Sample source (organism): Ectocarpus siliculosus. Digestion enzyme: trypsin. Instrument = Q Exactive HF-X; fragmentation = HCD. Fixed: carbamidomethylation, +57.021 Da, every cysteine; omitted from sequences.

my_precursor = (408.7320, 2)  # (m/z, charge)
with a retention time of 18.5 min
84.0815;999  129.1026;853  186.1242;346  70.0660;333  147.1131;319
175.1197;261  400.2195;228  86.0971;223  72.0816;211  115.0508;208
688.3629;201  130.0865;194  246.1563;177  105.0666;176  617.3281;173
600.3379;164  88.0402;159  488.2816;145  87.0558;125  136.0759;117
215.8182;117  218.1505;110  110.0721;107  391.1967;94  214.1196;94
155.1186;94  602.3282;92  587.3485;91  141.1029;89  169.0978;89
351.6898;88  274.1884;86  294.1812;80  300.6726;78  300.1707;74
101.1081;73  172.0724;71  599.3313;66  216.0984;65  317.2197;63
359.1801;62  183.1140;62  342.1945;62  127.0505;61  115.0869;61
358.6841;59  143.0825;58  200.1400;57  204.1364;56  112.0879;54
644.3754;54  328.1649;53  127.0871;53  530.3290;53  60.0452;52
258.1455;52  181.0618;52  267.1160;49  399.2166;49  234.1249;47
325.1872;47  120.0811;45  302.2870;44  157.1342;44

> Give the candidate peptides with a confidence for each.
* KAELEAR (0.85)

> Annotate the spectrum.
mz,ion
84.08,Imm-K-NH3
86.10,Imm-L/I
101.11,a1+
112.09,Imm-R-NH3
175.12,y1+
183.11,b2-NH3+
200.14,b2+
246.16,y2+
400.22,precursor-NH3++
488.28,y4+
617.33,y5+
688.36,y6+

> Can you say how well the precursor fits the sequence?
Theory gives m/z 408.7323; the error is then -0.8 ppm.